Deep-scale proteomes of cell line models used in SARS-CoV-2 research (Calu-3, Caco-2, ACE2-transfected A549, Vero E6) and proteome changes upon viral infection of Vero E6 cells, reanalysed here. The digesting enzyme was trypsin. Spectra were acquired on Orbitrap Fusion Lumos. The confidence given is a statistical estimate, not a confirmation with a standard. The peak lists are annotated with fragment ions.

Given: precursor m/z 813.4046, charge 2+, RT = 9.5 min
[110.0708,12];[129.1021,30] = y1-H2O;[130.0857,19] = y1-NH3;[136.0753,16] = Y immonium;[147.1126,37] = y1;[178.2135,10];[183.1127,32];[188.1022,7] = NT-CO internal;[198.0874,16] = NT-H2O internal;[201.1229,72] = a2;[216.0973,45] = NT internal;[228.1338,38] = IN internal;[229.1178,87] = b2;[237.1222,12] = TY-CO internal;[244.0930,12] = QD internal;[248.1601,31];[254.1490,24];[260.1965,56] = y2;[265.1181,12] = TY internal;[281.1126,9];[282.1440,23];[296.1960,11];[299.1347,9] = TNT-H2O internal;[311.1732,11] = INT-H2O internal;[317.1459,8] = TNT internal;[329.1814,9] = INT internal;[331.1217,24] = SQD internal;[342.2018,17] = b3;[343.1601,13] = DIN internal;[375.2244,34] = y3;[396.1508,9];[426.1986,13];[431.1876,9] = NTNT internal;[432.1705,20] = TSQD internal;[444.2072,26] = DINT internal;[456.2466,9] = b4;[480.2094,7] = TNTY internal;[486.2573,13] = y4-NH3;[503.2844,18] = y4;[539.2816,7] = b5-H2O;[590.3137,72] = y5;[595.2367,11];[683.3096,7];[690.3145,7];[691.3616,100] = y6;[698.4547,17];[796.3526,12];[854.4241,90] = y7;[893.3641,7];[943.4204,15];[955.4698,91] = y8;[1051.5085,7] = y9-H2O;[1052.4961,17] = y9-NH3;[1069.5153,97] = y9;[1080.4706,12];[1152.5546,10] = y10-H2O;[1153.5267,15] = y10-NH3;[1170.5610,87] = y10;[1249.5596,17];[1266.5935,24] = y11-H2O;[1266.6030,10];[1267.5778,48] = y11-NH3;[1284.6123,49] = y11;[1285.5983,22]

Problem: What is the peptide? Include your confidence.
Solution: LDINTNTYTSQDLK (prob. 0.99)

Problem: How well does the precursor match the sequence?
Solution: Compared with the calculated m/z (813.4045), the error amounts to +0.1 ppm.

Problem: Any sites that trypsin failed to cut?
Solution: Missed cleavages: none.